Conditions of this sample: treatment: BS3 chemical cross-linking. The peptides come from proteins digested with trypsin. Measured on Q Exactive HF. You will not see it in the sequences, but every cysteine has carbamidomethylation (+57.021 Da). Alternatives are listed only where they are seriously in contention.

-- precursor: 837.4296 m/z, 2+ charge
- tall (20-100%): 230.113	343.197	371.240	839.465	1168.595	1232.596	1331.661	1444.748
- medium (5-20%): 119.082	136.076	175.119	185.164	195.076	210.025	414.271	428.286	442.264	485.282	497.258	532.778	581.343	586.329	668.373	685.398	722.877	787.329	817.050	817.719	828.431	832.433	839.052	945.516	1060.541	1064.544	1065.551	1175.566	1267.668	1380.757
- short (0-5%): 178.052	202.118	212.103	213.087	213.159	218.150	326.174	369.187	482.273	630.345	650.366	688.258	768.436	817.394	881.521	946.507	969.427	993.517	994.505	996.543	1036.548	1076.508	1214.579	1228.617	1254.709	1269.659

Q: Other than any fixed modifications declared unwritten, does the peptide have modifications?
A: Yes, list oxidation on M9.

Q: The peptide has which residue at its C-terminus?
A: Arginine, symbol R.

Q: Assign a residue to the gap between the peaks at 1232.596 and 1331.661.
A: A residue mass of 99.068, that of valine (V), matches the observed gap of 99.065.

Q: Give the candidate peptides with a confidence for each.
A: TQLVGDDLM[Oxidation]VTNPVR
Assignment confidence: almost certain

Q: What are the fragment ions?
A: 175.119 is y1, 185.164 is int LV-CO, 202.118 is a2, 212.103 is b2-H2O, 213.087 is b2-NH3, 213.159 is int LV, 230.113 is b2, 326.174 is b3-NH3, 343.197 is b3, 371.240 is y3, 414.271 is a4, 442.264 is b4, 485.282 is y4, 586.329 is y5, 668.373 is y6-NH3, 685.398 is y6, 722.877 is y13²⁺, 768.436 is y7-CH4SO, 828.431 is p-H2O²⁺, 832.433 is y7, 881.521 is y8-CH4SO, 945.516 is y8, 996.543 is y9-CH4SO, 1060.541 is y9, 1168.595 is y11-CH4SO, 1175.566 is y10, 1214.579 is y11-H2O, 1232.596 is y11, 1267.668 is y12-CH4SO, 1331.661 is y12, 1444.748 is y13

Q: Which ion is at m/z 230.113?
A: That's b2 at m/z 230.113, in other words the first 2 residues (TQ), charge 1+.

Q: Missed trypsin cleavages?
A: No.

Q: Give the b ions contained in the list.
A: b2, b3 and b4.

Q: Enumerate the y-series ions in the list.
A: y1, y3, y4, y5, y6, y7, y8, y9, y10, y11, y12 and y13.